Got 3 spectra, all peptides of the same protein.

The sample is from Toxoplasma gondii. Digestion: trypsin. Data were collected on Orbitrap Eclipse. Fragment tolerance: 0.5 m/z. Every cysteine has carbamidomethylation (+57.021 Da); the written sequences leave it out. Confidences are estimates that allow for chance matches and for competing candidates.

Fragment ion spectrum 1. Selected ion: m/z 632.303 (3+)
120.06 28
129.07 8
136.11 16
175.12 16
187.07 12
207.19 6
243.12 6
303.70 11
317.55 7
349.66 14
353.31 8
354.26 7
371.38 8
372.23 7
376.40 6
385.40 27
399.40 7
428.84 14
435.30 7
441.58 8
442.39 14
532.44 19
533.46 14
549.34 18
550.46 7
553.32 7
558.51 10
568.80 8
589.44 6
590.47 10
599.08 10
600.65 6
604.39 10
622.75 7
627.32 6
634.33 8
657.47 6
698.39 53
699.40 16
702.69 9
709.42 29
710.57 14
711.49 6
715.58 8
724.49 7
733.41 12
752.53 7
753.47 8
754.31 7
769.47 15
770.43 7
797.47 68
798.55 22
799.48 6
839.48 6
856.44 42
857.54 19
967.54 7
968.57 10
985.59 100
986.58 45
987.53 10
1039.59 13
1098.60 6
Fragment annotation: 175.12 y(1), 435.30 y(3), 549.34 y(4), 709.42 y(5), 856.44 y(6), 428.84 y(6)++, 985.59 y(7), 1098.60 y(8), 698.39 b(7), 349.66 b(7)++, 797.47 b(8), 399.40 b(8)++, 1039.59 b(10), 532.44 y(4)-NH3, 839.48 y(6)-NH3, 967.54 y(7)-H2O, 968.57 y(7)-NH3, 590.47 y(9)-H2O++, 120.06 imm. F, 550.46 y(4) M+1, 699.40 b(7) M+1, 710.57 y(5) M+1, 798.55 b(8) M+1, 857.54 y(6) M+1, 986.58 y(7) M+1
Best match: GLAHDGM(ox)VIEFCNFLR 0.99

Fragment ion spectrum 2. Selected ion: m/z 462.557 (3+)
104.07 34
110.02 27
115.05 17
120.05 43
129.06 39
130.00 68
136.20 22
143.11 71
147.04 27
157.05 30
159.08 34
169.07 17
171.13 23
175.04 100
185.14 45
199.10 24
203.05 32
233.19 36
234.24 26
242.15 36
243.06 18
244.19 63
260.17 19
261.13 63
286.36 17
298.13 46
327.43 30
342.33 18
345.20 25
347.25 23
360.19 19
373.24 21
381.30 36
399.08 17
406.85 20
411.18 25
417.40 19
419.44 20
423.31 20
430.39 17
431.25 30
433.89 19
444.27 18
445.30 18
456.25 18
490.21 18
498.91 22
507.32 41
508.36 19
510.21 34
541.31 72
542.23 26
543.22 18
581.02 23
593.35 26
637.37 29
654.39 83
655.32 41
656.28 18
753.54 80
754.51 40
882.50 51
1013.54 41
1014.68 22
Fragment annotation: 147.04 y(1), 244.19 y(2), 381.30 y(3), 541.31 y(4), 654.39 y(5), 753.54 y(6), 882.50 y(7), 1013.54 y(8), 507.32 y(8)++, 203.05 b(2), 260.17 b(3), 373.24 b(4), 423.31 b(8)++, 129.06 y(1)-H2O, 637.37 y(5)-NH3, 185.14 b(2)-H2O, 242.15 b(3)-H2O, 175.04 a(2), 345.20 a(4), 104.07 imm. M, 110.02 imm. H, 542.23 y(4) M+1, 655.32 y(5) M+1, 754.51 y(6) M+1, 1014.68 y(8) M+1
Best match: DSGIMEVLCHPK 0.99

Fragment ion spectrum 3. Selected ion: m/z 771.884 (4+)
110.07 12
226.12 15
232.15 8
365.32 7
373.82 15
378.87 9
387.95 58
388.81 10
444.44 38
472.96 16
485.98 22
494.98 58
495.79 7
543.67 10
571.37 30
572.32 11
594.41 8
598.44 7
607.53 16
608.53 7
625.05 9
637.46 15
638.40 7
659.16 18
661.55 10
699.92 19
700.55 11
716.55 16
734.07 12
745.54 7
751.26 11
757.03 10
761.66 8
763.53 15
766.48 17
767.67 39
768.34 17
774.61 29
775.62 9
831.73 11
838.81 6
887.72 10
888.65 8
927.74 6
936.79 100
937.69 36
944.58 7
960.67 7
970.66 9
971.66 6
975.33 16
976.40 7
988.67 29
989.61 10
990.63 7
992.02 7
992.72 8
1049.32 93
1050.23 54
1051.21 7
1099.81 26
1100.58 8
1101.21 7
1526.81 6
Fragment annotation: 232.15 y(2), 571.37 y(5), 594.41 y(10)++, 659.16 y(11)++, 831.73 y(14)++, 936.79 y(16)++, 625.05 y(16)+++, 1049.32 y(18)++, 699.92 y(18)+++, 1099.81 y(19)++, 637.46 b(7), 774.61 b(8), 387.95 b(8)++, 887.72 b(9), 444.44 b(9)++, 988.67 b(10), 494.98 b(10)++, 543.67 b(11)++, 607.53 b(12)++, 927.74 y(16)-H2O++, 970.66 b(10)-H2O, 960.67 a(10), 767.67 precursor-H2O++++, 110.07 imm. H, 572.32 y(5) M+1, 638.40 b(7) M+1, 775.62 b(8) M+1, 888.65 b(9) M+1, 989.61 b(10) M+1
Best match: RGPPAGTHLTPQPLDDDEFTPRDPLEGR 0.99

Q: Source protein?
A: Uncharacterized protein (TGME49_209200, S8GUR6).

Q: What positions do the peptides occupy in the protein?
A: RGPPAGTHLTPQPLDDDEFTPRDPLEGR (159-186), GLAHDGMVIEFCNFLR (259-274), DSGIMEVLCHPK (475-486).

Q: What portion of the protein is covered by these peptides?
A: 7% of the protein: 56 of 753 residues.